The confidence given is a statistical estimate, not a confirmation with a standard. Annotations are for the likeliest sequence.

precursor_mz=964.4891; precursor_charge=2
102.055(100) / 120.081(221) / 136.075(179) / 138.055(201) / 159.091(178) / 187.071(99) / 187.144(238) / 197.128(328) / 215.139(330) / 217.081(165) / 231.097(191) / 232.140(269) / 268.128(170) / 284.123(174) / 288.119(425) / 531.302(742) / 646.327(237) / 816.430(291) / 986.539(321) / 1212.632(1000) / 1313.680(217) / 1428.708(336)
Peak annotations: 232.140 = y2 +GR, 531.302 = y4 +WI, 646.327 = y5 +D, 816.430 = y7 +AV, 986.539 = y9 +GL, 1212.632 = y11 +PE, 1313.680 = y12 +T, 1428.708 = y13 +D, 215.139 = b2 +IT, 197.128 = b2-18, 187.144 = a2, 187.071 = internal-EG, 217.081 = internal-DT, 231.097 = internal-TE, 284.123 = internal-PEG, 288.119 = internal-TEG, 102.055 = imm(E), 159.091 = imm(W)
Candidate: ITEGVDTPEGLAVDWIGR
Est. probability: 99%
Close rivals: none
Share of listed intensity explained: 88%
Bond coverage: 9 of 17
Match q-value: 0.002
Source protein: Pro-epidermal growth factor (Egf, P07522)
Taxon: Rattus norvegicus
Precursor neutral mass: 1926.964 Da
Stretches of unproven order: I1-T2, E3-V5, P8-E9, G10-L11, A12-V13, W15-I16, G17-R18

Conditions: This one is from Rattus norvegicus. Sample conditions: method: nanoLC-MS/MS, data-dependent acquisition, label-free. Digestion enzyme: trypsin.